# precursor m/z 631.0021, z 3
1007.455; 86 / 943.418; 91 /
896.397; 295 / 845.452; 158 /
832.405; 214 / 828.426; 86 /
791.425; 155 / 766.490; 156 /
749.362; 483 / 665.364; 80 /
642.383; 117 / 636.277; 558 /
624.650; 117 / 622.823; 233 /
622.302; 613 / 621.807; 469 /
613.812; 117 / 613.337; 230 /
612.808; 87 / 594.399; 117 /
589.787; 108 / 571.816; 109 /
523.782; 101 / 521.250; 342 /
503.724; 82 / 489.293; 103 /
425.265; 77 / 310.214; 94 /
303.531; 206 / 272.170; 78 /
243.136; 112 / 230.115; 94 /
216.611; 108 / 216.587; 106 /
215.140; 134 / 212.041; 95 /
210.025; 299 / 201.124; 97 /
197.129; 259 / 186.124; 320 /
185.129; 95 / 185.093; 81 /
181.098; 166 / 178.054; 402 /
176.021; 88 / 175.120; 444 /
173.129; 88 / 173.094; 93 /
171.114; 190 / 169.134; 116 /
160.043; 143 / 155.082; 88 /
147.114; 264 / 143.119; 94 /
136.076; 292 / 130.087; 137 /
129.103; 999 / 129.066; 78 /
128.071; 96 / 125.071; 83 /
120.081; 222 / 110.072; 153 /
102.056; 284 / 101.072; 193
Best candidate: VGKPVITATQM(+15.99)LDSMQR
Estimated confidence: 0.90
Modified residues: oxidation on M11 | Theoretical neutral mass: 1889.9703 Da | Explained intensity: 35% | Cleavages seen: 7 of 16 | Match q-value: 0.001 | Neutral mass: 1889.984 Da | Order taken from the database: V1-I6, T7-A8, T9-Q10, S14-Q16
Ions assigned: 175.120 = y1, 521.250 = y4, 636.277 = y5, 749.362 = y6, 896.397 = y7, 594.399 = b6, 766.490 = b8, 571.816 = b11²⁺, 832.405 = y7-CH4SO, 503.724 = y8-H2O²⁺, 425.265 = b9-H2O²⁺, 489.293 = b10-H2O²⁺, 129.103 = a2, 310.214 = PVI internal, 101.072 = imm(Q)

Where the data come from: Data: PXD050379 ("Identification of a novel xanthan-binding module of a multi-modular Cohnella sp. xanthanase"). The sample was taken from Cohnella sp. Sample details: strain: 56 VKM B-36720; genome: JAZDQE000000000; material: culture supernatant (secretome); extract: in-gel tryptic digest. The proteins were cleaved with trypsin. Fragmentation by HCD; spectra measured on Q Exactive HF.